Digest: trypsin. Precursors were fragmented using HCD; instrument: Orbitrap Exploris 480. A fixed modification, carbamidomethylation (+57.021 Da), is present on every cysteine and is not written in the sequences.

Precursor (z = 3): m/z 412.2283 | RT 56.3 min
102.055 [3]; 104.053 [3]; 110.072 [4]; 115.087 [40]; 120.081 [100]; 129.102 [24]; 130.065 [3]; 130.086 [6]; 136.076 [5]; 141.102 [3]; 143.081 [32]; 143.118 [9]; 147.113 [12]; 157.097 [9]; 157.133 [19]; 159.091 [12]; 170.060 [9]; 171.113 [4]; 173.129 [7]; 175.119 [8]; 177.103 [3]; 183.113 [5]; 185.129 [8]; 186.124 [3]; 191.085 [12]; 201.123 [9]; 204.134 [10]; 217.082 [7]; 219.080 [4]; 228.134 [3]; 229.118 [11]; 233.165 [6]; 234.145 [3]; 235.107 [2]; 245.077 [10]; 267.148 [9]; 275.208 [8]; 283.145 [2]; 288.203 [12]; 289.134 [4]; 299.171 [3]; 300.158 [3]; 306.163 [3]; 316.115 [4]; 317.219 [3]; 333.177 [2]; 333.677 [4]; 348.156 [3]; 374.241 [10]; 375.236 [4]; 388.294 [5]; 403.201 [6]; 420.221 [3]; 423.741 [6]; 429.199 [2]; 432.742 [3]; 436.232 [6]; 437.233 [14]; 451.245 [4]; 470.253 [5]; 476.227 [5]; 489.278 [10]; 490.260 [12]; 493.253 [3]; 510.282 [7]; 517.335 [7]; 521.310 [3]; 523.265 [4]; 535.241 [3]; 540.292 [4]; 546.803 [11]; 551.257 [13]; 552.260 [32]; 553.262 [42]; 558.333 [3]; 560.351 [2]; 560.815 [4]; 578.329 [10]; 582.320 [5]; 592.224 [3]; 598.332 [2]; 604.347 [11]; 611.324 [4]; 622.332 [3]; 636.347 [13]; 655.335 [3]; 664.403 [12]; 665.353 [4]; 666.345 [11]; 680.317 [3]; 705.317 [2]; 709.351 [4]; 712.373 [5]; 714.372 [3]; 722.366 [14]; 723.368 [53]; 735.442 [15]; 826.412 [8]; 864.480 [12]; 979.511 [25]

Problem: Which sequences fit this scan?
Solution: AALDEAFEIKK
Probability: 0.99

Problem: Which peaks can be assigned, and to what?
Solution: 147.113 y1, 275.208 y2, 388.294 y3, 517.335 y4, 664.403 y5, 735.442 y6, 864.480 y7, 432.742 y7^2+, 979.511 y8, 490.260 y8^2+, 546.803 y9^2+, 582.320 y10^2+, 143.081 b2, 129.102 y1-H2O, 130.086 y1-NH3, 423.741 y7-H2O^2+, 553.262 b6-H2O, 115.087 a2, 300.158 internal ALD, 316.115 internal DEA, 348.156 internal EAF, 429.199 internal ALDE, 102.055 imm E, 120.081 imm F
Further peaks fit a co-eluting peptide: NARPAFGFGIGK/3 at m/z 412.23, with 204.134 y2, 317.219 y3, 374.241 y4, 510.282 b5, 521.310 y5, 578.329 y6, 714.372 b7